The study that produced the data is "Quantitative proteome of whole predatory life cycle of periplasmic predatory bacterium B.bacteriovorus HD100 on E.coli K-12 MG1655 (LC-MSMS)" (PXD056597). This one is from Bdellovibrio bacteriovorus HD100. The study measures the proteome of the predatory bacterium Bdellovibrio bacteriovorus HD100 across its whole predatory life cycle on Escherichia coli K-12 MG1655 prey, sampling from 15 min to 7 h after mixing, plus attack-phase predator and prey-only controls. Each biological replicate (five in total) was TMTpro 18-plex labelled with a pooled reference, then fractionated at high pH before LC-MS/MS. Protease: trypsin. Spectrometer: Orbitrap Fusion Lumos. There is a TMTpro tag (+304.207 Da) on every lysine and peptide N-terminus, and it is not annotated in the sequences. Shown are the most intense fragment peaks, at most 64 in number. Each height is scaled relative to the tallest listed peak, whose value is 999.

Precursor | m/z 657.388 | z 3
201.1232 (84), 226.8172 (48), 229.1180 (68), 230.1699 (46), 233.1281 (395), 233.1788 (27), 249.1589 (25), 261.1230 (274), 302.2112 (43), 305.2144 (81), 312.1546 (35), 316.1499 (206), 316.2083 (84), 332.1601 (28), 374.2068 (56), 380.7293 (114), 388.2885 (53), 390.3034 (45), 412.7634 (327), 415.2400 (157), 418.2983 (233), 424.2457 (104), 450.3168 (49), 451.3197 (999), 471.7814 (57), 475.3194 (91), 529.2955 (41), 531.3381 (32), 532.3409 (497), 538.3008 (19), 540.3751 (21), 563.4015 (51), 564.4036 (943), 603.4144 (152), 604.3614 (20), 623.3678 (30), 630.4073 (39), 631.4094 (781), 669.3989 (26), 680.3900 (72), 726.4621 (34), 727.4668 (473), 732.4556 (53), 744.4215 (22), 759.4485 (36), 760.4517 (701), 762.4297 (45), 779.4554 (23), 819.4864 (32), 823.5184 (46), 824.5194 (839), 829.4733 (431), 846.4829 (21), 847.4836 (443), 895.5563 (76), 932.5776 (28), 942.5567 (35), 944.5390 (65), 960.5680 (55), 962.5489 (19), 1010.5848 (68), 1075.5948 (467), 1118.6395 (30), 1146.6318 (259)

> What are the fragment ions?
451.3197	y1
564.4036	y2
727.4668	y3
824.5194	y4
412.7634	y4²⁺
895.5563	y5
1010.5848	y6
418.2983	b1
475.3194	b2
532.3409	b3
631.4094	b4
760.4517	b5
847.4836	b6
960.5680	b7
1075.5948	b8
1146.6318	b9
829.4733	b6-H2O
942.5567	b7-H2O
390.3034	a1
603.4144	a4
732.4556	a5
819.4864	a6
932.5776	a7
1118.6395	a9
201.1232	internal SL
229.1180	internal VE
233.1281	internal PY-CO
261.1230	internal PY
316.1499	internal VES
332.1601	internal APY
374.2068	internal PYL
305.2144	cleaved tag

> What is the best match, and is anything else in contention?
1) IGGVESLDAPYLK (99%)

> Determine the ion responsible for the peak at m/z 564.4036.
m/z 564.4036 is due to y2, that is, the last 2 residues (LK), charge 1+.